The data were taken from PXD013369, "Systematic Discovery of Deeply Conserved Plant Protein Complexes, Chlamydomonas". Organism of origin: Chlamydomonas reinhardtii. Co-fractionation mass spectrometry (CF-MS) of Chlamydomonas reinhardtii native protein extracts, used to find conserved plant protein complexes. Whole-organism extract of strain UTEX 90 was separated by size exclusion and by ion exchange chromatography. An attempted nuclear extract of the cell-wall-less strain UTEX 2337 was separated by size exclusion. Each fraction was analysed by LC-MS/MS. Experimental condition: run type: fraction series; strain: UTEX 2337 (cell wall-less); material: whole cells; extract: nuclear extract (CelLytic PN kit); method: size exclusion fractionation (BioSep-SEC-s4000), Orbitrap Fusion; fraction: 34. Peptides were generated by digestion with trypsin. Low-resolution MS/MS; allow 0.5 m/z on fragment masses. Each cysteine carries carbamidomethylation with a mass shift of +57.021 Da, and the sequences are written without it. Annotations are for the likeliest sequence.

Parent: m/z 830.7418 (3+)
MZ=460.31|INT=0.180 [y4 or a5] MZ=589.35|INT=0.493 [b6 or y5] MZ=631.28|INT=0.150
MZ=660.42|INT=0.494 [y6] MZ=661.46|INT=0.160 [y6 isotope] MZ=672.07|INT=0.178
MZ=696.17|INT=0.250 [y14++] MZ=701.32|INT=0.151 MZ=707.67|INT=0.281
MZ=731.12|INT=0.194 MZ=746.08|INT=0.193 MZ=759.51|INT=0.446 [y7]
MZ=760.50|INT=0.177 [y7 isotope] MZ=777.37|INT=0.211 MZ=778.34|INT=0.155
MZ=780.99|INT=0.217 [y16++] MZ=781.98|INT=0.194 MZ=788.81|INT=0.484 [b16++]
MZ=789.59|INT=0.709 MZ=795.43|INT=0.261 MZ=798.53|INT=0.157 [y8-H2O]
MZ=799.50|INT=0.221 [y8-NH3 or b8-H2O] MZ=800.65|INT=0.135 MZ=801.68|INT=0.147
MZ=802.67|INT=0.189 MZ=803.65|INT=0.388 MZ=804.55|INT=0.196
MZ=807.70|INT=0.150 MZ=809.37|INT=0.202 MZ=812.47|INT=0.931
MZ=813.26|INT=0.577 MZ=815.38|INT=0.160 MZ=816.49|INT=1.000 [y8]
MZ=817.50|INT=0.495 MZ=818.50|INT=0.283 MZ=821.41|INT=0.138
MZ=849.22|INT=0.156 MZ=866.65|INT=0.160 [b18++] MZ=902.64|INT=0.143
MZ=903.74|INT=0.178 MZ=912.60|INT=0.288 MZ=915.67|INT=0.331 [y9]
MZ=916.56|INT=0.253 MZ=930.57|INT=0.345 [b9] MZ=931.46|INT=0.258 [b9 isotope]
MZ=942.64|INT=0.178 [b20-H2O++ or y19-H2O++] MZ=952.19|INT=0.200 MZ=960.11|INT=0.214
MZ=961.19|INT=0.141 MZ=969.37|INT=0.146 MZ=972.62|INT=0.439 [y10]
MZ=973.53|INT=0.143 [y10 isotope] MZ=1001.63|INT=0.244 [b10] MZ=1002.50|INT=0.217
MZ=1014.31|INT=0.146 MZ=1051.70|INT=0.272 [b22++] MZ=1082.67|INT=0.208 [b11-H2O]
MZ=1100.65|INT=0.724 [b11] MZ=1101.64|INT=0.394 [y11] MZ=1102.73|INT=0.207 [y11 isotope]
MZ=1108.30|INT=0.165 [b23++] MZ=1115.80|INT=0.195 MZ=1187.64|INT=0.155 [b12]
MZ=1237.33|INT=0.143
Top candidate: DSVDATEVIAVSAMEGVGVAEALEK (99%)
Mods: none; Molecular formula: C105H176N26O41S; Share of listed intensity explained: 48%; Bond coverage: 12 of 24; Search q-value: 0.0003; From protein: Uncharacterized protein (CHLRE_13g576200v5, A0A2K3D005); Organism: Chlamydomonas reinhardtii; Residues whose order the peaks leave open: D1-I9, A13-M14, A20-A22, E24-K25